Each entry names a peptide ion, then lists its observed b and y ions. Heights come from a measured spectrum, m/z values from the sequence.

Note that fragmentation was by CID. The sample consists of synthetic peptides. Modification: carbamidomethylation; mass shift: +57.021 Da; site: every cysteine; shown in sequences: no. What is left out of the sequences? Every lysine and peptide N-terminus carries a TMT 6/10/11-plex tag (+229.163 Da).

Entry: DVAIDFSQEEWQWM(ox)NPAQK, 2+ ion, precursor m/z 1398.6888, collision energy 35
444.266	11	b2
504.334	10	y2
515.303	27	b3
575.371	3	y3
628.387	25	b4
672.424	73	y4
743.414	100	b5
786.467	37	y5
890.482	27	b6
933.503	15	y6
977.514	13	b7
1027.486	1	y14 2+
1084.999	1	y15 2+
1105.573	21	b8
1119.582	38	y7
1141.541	2	y16 2+
1226.594	1	y18 2+
1234.615	38	b9
1247.640	18	y8
1363.658	51	b10
1433.720	22	y9
1549.737	27	b11
1562.762	16	y10
1677.796	48	b12
1691.805	12	y11
1819.864	12	y12
1863.875	19	b13
1906.896	13	y13

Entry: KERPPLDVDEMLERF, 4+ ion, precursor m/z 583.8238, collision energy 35
294.218	2	b1 2+
322.187	4	y2
358.739	2	b2 2+
393.925	1	b6 3+
432.268	100	b7 3+
436.790	2	b3 2+
451.230	9	y3
465.290	8	b8 3+
470.216	2	y7 2+
485.316	1	b4 2+
503.633	44	b9 3+
519.750	2	y8 2+
533.842	2	b5 2+
539.608	1	y13 3+
546.647	16	b10 3+
564.314	20	y4
590.384	6	b6 2+
628.022	3	b12 3+
633.805	1	y10 2+
647.898	7	b7 2+
671.036	8	b13 3+
695.354	19	y5
697.432	4	b8 2+
716.471	3	b2
723.070	11	b14 3+
730.858	1	y12 2+
754.945	9	b9 2+
819.467	19	b10 2+
824.397	10	y6
873.430	1	y14 2+
884.987	11	b11 2+
939.424	6	y7
941.529	1	b12 2+
1038.492	9	y8

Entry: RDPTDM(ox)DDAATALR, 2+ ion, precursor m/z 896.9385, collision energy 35
359.240	2	y3
386.271	9	b1
460.288	1	y4
501.298	43	b2
531.325	1	y5
596.261	1	b8 2+
602.362	66	y6
699.399	3	b4
717.389	49	y7
753.341	2	b12 2+
809.883	4	b13 2+
814.426	100	b5
832.416	5	y8
961.461	6	b6
979.451	55	y9
1076.488	25	b7
1094.478	2	y10
1191.515	37	b8
1262.552	1	b9
1292.579	38	y12
1407.606	6	y13
1618.758	6	b13

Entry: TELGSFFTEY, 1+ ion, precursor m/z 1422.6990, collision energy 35
460.260	55	b2
573.345	50	b3
630.366	45	b4
717.398	79	b5
864.466	100	b6
1011.535	93	b7
1112.583	45	b8
1241.625	69	b9

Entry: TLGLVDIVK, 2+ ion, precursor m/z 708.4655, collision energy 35
331.218	19	b1
376.276	46	y1
444.302	18	b2
458.307	2	y6 2+
475.344	29	y2
501.323	22	b3
543.360	2	y8 2+
588.428	100	y3
614.407	47	b4
703.455	12	y4
713.476	10	b5
802.524	32	y5
828.503	96	b6
915.608	11	y6
941.587	22	b7
972.629	34	y7
1040.655	27	b8
1085.713	19	y8

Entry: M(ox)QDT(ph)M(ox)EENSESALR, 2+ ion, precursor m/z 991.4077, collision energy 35
288.203	6	y2
359.240	7	y3
377.206	8	b1
446.272	31	y4
453.220	4	y8 2+
505.264	11	b2
517.741	4	y9 2+
575.315	12	y5
620.291	68	b3
662.347	31	y6
739.279	2	y12 2+
776.390	57	y7
801.305	8	b4
803.309	100	y13 2+
905.432	38	y8
948.341	37	b5
1034.475	23	y9
1077.383	16	b6
1181.510	88	y10
1206.426	17	b7
1320.469	9	b8
1362.524	38	y11
1407.501	4	b9
1477.551	5	y12
1536.543	13	b10
1605.610	6	y13
1623.575	3	b11
1807.697	8	b13

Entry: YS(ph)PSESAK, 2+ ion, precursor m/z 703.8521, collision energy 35
376.276	13	y1
393.234	5	b1
447.313	4	y2
534.345	15	y3
560.232	15	b2
657.285	5	b3
663.387	38	y4
744.317	1	b4
750.419	3	y5
847.472	100	y6
873.359	5	b5
960.391	1	b6
1014.471	2	y7
1031.428	2	b7

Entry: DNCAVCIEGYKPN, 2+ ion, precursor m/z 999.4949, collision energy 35
345.197	3	b1
459.240	1	b2
587.371	2	y3
619.271	4	b3
690.308	9	b4
789.376	14	b5
807.456	10	y5
884.942	100	b11 2+
933.468	5	b12 2+
936.499	5	y6
949.407	8	b6
1049.583	2	y7
1062.491	7	b7
1191.534	18	b8
1209.614	7	y8
1248.555	4	b9
1308.682	2	y9
1379.719	1	y10
1411.618	8	b10
1539.750	1	y11
1653.793	2	y12
1768.876	1	b11

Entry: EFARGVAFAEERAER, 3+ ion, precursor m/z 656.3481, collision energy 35
266.154	4	y4 2+
330.675	7	y5 2+
359.213	3	b1
367.213	3	b4 2+
375.199	4	y3
395.196	1	y6 2+
445.258	1	b6 2+
480.777	2	b7 2+
504.249	3	y8 2+
506.281	1	b2
531.300	4	y4
554.311	6	b8 2+
577.318	2	b3
589.302	6	y10 2+
589.830	9	b9 2+
617.812	3	y11 2+
718.872	16	b11 2+
733.419	2	b4
789.385	2	y6
796.923	11	b12 2+
804.916	8	y14 2+
832.441	9	b13 2+
860.422	2	y7
889.509	7	b6
896.963	100	b14 2+
1078.528	1	y9
1307.695	6	b10
1436.737	1	b11

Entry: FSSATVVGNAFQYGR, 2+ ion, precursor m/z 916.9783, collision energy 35
377.239	30	b1
395.204	9	y3
428.209	2	y7 2+
464.271	25	b2
506.254	7	y9 2+
523.262	20	y4
551.303	41	b3
555.788	1	y10 2+
622.340	40	b4
670.331	18	y5
723.387	100	b5
728.863	4	y14 2+
741.368	15	y6
822.456	83	b6
855.411	8	y7
912.432	3	y8
921.524	11	b7
978.546	12	b8
1011.501	99	y9
1092.589	26	b9
1110.569	55	y10
1163.626	24	b10
1211.617	60	y11
1282.654	31	y12
1310.694	16	b11
1369.686	35	y13
1438.753	20	b12
1456.718	56	y14
1601.816	3	b13
1658.838	10	b14

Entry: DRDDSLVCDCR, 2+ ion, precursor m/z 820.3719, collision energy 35
335.150	83	y2
345.197	7	b1
450.177	2	y3
466.238	1	b6 2+
501.298	6	b2
515.772	2	b7 2+
610.207	2	y4
616.325	21	b3
648.277	34	y10 2+
653.301	5	b9 2+
709.276	3	y5
731.352	53	b4
733.316	5	b10 2+
909.392	58	y7
931.468	1	b6
1024.419	30	y8
1030.537	2	b7
1139.446	7	y9
1295.547	4	y10
1305.594	100	b9
1465.625	2	b10

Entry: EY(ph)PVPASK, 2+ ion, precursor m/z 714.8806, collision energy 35
359.213	24	b1
376.276	16	y1
463.308	23	y2
534.345	4	y3
535.778	2	y7 2+
602.242	50	b2
631.398	100	y4
699.295	8	b3
730.466	2	y5
798.364	65	b4
827.519	64	y6
895.416	1	b5
966.453	18	b6
1053.486	3	b7
1070.548	15	y7

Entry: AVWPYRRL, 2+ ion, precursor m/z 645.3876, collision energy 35
288.203	2	y2
301.207	4	b1
400.276	7	b2
445.753	1	y6 2+
495.288	1	y7 2+
501.790	5	b6 2+
579.840	100	b7 2+
586.355	10	b3
607.367	3	y4
704.420	3	y5
846.471	2	b5
890.500	3	y6
989.568	1	y7
1002.572	8	b6